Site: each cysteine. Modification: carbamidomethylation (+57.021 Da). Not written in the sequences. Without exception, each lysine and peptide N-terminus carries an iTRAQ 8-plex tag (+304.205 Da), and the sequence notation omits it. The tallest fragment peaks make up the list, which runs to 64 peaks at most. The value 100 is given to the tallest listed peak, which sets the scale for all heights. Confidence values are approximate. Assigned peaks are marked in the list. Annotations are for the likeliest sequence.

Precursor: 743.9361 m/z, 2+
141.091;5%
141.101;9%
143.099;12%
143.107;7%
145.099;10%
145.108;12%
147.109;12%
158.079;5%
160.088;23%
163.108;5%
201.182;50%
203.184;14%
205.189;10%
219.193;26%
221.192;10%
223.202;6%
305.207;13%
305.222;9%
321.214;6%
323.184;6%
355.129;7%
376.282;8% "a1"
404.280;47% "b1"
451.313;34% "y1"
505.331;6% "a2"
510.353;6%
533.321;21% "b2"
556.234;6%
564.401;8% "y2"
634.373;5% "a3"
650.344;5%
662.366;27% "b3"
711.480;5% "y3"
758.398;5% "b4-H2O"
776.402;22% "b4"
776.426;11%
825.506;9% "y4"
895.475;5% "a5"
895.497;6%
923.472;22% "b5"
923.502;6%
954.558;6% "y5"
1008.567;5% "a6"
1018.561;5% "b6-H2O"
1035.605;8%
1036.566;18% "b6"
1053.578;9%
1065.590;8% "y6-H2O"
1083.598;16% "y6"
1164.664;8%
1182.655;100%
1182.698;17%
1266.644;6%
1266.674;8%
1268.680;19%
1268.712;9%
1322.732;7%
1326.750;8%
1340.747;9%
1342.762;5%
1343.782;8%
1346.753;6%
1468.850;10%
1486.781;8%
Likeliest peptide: VEENFLK 99%
PTMs: only the fixed ones; Formula: C54[13C]14H111N15[15N]2O19; Precursor error: -5.1 ppm; Explained intensity: 35%; Cleavages seen: 6 of 6; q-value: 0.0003; Protein's organism: Mus musculus; Observed mass: 1485.858 Da; Order taken from the database: none

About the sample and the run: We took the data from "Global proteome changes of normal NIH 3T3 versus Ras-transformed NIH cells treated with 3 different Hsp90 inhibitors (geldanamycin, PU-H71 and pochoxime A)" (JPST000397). Sample: Mus musculus. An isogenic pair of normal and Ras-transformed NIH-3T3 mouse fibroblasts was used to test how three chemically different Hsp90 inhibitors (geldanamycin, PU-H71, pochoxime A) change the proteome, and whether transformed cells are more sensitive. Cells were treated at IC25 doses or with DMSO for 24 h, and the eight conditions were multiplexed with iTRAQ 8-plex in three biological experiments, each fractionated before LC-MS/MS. Recorded for this sample: material: cultured fibroblast cells; time: 24 h treatment; medium: DMEM with 10% fetal bovine serum; mixed in run: normal NIH-3T3 and Ras-transformed NIH-3T3 cells treated with vehicle (DMSO), geldanamycin, PU-H71 or pochoxime A. Protein cleavage by trypsin. Instrument: TripleTOF 5600.